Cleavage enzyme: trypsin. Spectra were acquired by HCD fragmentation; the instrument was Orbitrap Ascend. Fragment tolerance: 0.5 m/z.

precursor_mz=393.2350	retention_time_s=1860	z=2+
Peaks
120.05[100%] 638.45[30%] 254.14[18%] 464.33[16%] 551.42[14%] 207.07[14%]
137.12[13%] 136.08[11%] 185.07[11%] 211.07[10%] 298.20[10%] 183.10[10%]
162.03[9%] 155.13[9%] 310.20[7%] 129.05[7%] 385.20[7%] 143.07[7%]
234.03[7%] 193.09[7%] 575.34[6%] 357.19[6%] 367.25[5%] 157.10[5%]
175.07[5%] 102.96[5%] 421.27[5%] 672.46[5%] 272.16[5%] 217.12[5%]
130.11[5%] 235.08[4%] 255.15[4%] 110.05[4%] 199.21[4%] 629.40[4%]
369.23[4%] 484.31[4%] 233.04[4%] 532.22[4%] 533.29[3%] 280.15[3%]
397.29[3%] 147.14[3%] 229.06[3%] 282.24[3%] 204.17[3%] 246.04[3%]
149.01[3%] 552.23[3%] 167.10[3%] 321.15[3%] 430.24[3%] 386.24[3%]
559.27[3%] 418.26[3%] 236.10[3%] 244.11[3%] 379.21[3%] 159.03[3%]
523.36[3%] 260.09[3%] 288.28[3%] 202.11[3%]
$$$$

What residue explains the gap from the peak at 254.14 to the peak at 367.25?
The gap amounts to 113.11; the matching residue is leucine or isoleucine (L/I) at residue mass 113.08.

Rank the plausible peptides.
* FSSPIVK(+8.01) (high, 99%)

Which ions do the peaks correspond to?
{"137.12": "y1-H2O", "155.13": "y1", "207.07": "a2", "217.12": "b2-H2O", "254.14": "y2", "367.25": "y3", "464.33": "y4", "532.22": "b5", "551.42": "y5", "552.23": "y5 M+1", "638.45": "y6"}

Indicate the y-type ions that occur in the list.
y1, y2, y3, y4, y5 and y6.